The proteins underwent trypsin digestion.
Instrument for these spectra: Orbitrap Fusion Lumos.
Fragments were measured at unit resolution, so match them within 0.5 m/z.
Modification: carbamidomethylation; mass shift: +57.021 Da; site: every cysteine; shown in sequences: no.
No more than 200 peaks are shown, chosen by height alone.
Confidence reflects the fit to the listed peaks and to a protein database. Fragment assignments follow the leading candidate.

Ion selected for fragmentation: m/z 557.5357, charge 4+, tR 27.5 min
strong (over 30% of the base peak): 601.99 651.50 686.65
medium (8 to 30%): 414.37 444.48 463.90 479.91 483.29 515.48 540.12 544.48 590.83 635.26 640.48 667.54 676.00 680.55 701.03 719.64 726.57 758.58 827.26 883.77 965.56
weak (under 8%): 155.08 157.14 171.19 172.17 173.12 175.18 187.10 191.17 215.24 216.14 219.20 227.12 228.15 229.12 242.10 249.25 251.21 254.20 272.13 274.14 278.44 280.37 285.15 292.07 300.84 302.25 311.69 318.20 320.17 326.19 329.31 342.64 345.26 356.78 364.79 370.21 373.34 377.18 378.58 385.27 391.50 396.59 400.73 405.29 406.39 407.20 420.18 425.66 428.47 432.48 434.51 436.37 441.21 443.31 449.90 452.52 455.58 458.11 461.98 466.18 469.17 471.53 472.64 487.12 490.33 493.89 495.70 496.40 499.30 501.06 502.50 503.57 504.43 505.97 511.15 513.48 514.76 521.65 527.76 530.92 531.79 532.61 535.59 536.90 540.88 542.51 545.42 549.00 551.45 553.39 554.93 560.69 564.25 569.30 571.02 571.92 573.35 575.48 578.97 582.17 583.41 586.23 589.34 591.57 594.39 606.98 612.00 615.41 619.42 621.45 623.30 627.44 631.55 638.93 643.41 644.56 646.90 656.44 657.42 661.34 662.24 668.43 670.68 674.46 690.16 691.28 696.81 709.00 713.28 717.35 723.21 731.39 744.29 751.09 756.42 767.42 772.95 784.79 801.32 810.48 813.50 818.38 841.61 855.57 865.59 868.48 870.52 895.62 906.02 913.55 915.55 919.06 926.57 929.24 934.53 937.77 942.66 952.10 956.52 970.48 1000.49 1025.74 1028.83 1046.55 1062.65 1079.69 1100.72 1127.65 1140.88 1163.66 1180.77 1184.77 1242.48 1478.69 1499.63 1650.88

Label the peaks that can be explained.
| m/z | ion |
|---|---|
| 280.37 | y4²⁺ |
| 674.46 | y5 |
| 444.48 | y8²⁺ |
| 544.48 | y10²⁺ |
| 601.99 | y11²⁺ |
| 651.50 | y12²⁺ |
| 701.03 | y13²⁺ |
| 758.58 | y14²⁺ |
| 883.77 | y16²⁺ |
| 952.10 | y17²⁺ |
| 667.54 | y18³⁺ |
| 686.65 | y19³⁺ |
| 171.19 | b2 |
| 356.78 | b7²⁺ |
| 414.37 | b8²⁺ |
| 926.57 | b9 |
| 463.90 | b9²⁺ |
| 513.48 | b10²⁺ |
| 571.02 | b11²⁺ |
| 657.42 | y5-NH3 |
| 756.42 | y6-NH3 |
| 680.55 | y19-H2O³⁺ |
| 479.91 | y9²⁺ or b15-H2O³⁺ |
| 635.26 | b12²⁺ or y17³⁺ |
| 827.26 | y15²⁺ or b8 |

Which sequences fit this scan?
AVGPHLHDVVDEAGGVDRVER (confidence 0.99)

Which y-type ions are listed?
y4, y5, y8, y10, y11, y12, y13, y14, y16, y17, y18 and y19.

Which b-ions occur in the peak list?
b2, b7, b8, b9, b10 and b11.